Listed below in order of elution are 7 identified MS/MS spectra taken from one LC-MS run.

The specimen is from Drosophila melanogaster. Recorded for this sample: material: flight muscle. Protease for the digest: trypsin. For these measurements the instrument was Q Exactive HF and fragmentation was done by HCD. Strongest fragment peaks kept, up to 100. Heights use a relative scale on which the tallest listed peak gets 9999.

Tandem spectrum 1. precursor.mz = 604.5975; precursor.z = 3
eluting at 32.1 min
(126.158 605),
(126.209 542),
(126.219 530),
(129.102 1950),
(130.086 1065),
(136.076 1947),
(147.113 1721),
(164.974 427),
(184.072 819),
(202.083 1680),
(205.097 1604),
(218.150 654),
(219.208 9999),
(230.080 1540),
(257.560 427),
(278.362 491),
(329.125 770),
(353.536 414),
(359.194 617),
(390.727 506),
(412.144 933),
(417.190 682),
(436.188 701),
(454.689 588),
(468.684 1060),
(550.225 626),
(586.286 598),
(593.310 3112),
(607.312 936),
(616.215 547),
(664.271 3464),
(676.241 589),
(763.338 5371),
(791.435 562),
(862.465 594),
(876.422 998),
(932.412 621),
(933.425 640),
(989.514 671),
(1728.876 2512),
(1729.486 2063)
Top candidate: NDGDHHM[+15.9949]LIVNNC[+57.0215]EK
Estimated probability: 0.99
Bond coverage: 9 of 14; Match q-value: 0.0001
Fragment annotation: 763.338: y6; 664.271: y5; 129.102: y1-H2O; 147.113: y1; 202.083: a2; 230.080: b2; 130.086: y1-NH3; 468.684: b8++; 876.422: y7; 412.144: b7++; 436.188: y3; 989.514: y8; 550.225: y4; 676.241: b6

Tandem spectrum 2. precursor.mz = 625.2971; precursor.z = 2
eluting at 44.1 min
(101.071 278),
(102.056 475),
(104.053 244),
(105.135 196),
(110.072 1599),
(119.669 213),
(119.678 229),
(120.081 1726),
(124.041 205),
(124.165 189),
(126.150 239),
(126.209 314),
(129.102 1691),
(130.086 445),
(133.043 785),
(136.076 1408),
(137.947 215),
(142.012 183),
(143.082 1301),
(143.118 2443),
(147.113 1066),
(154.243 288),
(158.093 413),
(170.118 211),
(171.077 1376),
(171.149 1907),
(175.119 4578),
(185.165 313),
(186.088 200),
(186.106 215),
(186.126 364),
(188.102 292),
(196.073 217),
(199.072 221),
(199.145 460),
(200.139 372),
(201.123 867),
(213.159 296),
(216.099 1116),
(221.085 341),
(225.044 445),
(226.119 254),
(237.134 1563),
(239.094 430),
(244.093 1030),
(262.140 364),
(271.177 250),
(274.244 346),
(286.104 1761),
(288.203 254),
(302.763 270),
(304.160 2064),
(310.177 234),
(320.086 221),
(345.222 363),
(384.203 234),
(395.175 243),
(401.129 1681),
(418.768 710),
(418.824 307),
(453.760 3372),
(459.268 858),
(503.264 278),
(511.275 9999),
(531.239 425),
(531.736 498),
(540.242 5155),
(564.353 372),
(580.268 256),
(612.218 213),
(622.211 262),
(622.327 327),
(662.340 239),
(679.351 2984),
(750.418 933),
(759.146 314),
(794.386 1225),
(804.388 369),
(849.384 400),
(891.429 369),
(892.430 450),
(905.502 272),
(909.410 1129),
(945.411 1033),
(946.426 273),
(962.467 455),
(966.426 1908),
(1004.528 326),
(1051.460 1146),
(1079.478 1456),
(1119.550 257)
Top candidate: VVC[+57.0215]SGAWVEDK
Estimated probability: 0.90
Bond coverage: 5 of 10; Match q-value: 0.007
Fragment annotation: 171.149: a2; 129.102: y1-H2O; 1051.460: y9; 147.113: y1; 133.043: immonium C(cam); 102.056: immonium E; 199.145: b2; 130.086: y1-NH3; 804.388: y7; 891.429: y8; 262.140: y2

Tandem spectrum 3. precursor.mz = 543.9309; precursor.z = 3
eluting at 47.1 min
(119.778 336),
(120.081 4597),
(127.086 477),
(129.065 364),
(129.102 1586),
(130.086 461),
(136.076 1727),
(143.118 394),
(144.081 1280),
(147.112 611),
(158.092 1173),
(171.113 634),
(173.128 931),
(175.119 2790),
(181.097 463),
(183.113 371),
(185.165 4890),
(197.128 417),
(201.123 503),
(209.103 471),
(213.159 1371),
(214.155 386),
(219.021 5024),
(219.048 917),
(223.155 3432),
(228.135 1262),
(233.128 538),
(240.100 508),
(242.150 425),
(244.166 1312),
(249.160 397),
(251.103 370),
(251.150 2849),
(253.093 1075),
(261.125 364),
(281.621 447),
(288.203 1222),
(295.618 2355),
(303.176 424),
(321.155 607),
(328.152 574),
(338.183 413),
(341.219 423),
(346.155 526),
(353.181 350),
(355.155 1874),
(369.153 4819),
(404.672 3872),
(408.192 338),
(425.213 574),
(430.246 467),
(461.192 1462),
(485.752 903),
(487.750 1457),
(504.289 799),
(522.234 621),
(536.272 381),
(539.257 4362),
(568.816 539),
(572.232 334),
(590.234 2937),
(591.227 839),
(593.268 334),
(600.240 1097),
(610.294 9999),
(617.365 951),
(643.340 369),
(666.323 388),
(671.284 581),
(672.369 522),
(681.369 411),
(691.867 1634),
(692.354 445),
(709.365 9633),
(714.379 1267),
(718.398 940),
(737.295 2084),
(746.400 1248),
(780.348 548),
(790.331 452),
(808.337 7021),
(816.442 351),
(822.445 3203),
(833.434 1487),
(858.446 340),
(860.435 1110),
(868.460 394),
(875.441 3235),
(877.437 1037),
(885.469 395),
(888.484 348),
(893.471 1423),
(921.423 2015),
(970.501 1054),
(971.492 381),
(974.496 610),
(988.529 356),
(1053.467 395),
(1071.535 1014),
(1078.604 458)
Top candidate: HAHDEFAIVANSYR
Estimated probability: 0.99
Bond coverage: 11 of 13; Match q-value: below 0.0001
Fragment annotation: 610.294: y5; 709.365: y6; 808.337: b7; 185.165: int IV-CO; 369.153: b6++; 120.081: immonium F; 539.257: y4; 404.672: b7++; 822.445: y7; 590.234: b5; 175.119: y1; 295.618: b5++; 737.295: b6; 921.423: b8; 136.076: immonium Y; 461.192: b4; 213.159: int IV; 158.092: y1-NH3; 253.093: int HD; 171.113: int VA; 522.234: y4-NH3; 321.155: y2-NH3; 328.152: b3-H2O; 425.213: y3; 780.348: a7; 209.103: b2; 790.331: b7-H2O; 338.183: y2; 143.118: int VA-CO; 251.103: int SY; 261.125: y4-H2O++; 408.192: y3-NH3; 593.268: y5-NH3

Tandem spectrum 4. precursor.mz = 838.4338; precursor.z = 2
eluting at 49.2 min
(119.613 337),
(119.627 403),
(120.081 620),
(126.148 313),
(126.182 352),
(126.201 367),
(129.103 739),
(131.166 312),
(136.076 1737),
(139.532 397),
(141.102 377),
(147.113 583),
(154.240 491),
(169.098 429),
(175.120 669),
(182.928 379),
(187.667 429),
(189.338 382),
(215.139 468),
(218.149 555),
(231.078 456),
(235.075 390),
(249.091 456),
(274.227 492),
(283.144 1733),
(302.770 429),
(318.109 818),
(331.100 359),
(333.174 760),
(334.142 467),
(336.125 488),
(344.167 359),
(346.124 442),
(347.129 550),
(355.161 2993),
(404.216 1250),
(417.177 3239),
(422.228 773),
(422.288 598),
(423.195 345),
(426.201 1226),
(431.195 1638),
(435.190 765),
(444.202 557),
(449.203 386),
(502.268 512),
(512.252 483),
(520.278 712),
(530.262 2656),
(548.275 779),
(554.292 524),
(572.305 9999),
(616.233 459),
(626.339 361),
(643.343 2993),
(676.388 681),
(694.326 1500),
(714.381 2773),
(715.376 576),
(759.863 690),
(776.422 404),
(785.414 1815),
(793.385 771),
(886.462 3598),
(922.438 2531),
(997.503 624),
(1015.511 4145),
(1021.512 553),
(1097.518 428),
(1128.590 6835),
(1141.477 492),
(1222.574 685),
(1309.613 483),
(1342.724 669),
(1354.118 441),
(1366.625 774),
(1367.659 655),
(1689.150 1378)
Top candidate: VSM[+15.9949]TIIETAAAPAADAK
Estimated probability: 0.99
Bond coverage: 13 of 16; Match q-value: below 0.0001
Fragment annotation: 572.305: y6; 1128.590: y12; 1015.511: y11; 886.462: y10; 417.177: b4-H2O; 355.161: int PAAD; 643.343: y7; 714.381: y8; 530.262: b5-H2O; 785.414: y9; 404.216: y4; 426.201: int PAADA; 318.109: int SM[+15.9949]T-H2O; 548.275: b5; 435.190: b4; 333.174: y3; 129.103: y1-H2O; 520.278: a5; 1342.724: y14; 997.503: y11-H2O; 147.113: y1; 218.149: y2; 554.292: y6-H2O; 336.125: int SM[+15.9949]T; 215.139: int TI; 334.142: b3; 231.078: int M[+15.9949]T-H2O; 249.091: int M[+15.9949]T; 169.098: b2-H2O; 235.075: int SM[+15.9949]

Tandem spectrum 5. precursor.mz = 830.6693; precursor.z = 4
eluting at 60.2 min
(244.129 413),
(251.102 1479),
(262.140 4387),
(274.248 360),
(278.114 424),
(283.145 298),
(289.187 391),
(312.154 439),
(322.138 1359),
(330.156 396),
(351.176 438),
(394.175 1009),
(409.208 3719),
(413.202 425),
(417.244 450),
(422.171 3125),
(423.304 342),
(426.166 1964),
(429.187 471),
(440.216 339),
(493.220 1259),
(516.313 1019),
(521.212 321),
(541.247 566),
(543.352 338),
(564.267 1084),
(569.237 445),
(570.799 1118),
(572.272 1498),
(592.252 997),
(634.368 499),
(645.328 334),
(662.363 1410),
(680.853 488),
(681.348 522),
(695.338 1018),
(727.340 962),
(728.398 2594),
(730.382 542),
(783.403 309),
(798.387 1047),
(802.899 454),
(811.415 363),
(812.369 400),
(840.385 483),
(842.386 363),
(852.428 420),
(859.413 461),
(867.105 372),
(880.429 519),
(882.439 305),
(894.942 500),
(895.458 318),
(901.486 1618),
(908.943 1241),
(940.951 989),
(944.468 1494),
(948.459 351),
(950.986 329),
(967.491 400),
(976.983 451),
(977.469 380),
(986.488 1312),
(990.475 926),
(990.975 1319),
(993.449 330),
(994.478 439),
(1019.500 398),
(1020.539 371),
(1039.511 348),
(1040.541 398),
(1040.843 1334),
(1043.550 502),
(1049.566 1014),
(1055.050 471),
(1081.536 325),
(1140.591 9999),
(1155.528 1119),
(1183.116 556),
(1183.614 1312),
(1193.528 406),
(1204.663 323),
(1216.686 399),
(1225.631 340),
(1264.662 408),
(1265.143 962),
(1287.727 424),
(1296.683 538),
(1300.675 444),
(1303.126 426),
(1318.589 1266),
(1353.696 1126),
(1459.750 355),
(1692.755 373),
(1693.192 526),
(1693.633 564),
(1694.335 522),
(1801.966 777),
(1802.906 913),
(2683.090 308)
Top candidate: SIYGGGWAYGQAAHVPLTHGGVPVDTPDVQAAK
Estimated probability: 0.90
Bond coverage: 14 of 32; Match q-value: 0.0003
Fragment annotation: 1140.591: y11; 728.398: y7; 901.486: y18++; 944.468: y9; 1183.614: y24++ 13C; 1353.696: y14; 570.799: y11++; 516.313: y5; 1801.966: y18; 1183.116: y24++; 1296.683: y13; 1043.550: y10; 1055.050: y21++; 417.244: y4; 312.154: int PVD; 351.176: int HGGV; 413.202: int PVDT; 278.114: int YGG; 1264.662: y25++; 1193.528: b12-H2O; 289.187: y3; 867.105: y26+++; 440.216: int PDVQ; 1081.536: b22-H2O++
Probable co-eluting peptide: SYAAPAISYAHAAPAISYAAPTVVK, charge 3, m/z 830.77; its peaks: 251.102: b2; 322.138: b3; 543.352: y5; 1216.686: y12; 1287.727: y13

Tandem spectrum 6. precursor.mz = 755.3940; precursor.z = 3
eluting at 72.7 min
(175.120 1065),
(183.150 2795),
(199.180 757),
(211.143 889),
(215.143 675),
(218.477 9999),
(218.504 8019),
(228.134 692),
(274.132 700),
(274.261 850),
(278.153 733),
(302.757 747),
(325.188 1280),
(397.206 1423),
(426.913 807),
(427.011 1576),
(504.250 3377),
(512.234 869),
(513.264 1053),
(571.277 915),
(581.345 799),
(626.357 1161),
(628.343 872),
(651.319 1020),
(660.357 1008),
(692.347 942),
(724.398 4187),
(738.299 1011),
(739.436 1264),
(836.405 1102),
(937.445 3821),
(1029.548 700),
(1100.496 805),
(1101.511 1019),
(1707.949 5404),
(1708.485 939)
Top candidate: LGDQVLIPLNTYTGQFPEMK
Estimated probability: 0.90
Bond coverage: 8 of 19; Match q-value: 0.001
Fragment annotation: 937.445: y8; 504.250: y4; 325.188: int PLN; 739.436: b7; 626.357: b6; 836.405: y7; 513.264: b5; 651.319: y5; 278.153: y2

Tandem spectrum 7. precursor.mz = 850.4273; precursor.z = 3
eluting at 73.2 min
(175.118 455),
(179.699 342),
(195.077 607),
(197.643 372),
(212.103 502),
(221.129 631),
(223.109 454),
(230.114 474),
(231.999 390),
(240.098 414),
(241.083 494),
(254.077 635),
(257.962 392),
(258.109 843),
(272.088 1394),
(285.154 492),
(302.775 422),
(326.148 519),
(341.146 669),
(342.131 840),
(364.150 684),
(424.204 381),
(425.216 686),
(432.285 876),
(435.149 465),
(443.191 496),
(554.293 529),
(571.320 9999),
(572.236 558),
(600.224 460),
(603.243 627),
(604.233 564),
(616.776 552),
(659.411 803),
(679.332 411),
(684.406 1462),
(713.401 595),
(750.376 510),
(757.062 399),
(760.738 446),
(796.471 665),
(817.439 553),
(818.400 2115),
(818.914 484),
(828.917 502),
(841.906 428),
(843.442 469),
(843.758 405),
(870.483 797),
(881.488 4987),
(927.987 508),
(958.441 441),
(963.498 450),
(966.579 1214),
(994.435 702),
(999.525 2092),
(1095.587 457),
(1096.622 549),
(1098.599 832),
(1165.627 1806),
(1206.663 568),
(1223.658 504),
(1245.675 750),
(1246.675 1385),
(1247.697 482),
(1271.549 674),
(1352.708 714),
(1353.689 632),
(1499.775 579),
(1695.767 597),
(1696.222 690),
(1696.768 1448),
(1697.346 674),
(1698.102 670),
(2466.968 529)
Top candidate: IHDEALADEYNLGNLPALVYYR
Estimated probability: 0.90
Bond coverage: 8 of 21; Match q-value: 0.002
Fragment annotation: 881.488: y7; 1165.627: y10; 994.435: b9; 1271.549: b11; 713.401: y5; 750.376: b7; 175.118: y1; 679.332: b6; 424.204: b8-H2O++